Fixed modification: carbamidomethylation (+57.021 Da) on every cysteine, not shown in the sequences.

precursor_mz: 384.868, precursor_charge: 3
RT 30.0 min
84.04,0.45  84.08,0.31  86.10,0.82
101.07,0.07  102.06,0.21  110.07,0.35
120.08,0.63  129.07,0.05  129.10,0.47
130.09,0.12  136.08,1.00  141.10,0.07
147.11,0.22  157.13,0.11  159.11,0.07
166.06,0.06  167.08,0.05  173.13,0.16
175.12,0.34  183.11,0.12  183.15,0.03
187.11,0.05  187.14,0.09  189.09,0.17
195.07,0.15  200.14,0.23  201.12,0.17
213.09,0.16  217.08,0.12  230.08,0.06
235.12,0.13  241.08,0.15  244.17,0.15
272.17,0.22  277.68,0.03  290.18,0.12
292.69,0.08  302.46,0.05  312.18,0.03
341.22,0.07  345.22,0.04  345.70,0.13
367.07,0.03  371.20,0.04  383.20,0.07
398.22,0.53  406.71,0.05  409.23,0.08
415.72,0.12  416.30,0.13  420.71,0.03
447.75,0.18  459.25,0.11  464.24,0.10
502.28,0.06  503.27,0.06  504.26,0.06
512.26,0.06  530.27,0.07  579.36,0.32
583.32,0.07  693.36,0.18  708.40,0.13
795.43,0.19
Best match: EEVSEYLRK (99%)
Modified residues: none; Molecular formula: C50H81N13O18; Monoisotopic mass: 1151.5823 Da; Matched intensity: 57%; Bond coverage: 6 of 8; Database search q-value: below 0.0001
Ion assignments: 84.04 is E-H2O immonium, 84.08 is K-NH3 immonium, 86.10 is L/I immonium, 102.06 is a1, 129.10 is y1-H2O, 130.09 is y1-NH3, 136.08 is Y immonium, 147.11 is y1, 159.11 is VS-CO internal, 187.11 is VS internal, 189.09 is SE-CO internal, 200.14 is y3-NH3++, 217.08 is SE internal, 241.08 is b2-H2O, 290.18 is y4++, 345.70 is y5-H2O++, 398.22 is y6++, 416.30 is y3, 447.75 is y7++, 503.27 is y8-H2O++, 579.36 is y4, 708.40 is y5, 795.43 is y6

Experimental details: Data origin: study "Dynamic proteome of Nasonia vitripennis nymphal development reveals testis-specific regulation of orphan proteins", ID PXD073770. organism=Nasonia vitripennis. Digestion was done with trypsin. Acquired on Q Exactive HF.